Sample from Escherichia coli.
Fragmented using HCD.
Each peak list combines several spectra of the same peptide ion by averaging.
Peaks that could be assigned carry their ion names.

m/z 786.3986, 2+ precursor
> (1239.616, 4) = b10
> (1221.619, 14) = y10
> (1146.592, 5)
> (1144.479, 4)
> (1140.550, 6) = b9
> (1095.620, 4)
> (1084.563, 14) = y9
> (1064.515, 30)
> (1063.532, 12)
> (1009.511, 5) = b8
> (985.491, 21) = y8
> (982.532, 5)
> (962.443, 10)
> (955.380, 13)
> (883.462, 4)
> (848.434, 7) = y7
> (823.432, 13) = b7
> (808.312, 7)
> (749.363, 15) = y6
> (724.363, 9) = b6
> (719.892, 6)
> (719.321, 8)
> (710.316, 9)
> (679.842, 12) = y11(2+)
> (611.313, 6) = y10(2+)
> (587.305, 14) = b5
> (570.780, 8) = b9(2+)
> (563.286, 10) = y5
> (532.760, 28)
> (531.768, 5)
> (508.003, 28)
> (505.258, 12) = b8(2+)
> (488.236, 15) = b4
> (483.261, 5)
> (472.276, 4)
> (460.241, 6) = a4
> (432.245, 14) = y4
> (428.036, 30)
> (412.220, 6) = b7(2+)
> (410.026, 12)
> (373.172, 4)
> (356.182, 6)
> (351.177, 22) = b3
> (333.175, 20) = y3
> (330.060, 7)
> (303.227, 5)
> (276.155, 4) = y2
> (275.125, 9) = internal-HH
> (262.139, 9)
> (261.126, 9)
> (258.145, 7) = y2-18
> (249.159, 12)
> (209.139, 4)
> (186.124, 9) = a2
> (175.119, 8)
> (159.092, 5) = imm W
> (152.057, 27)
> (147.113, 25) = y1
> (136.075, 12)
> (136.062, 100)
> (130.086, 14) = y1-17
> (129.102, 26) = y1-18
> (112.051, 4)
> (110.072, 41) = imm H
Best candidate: NVHHVHVWMVGEK
ID confidence: firm, 99%
Competing matches: n/a
Modifications: none
Molecular formula: C71H106N22O17S
Calculated monoisotopic mass: 1570.7827 Da
Share of listed intensity explained: 47%
From protein: Zinc transporter ZitB (zitB, P75757)
Residues: 238-250
Order not shown by the fragments: N1-V2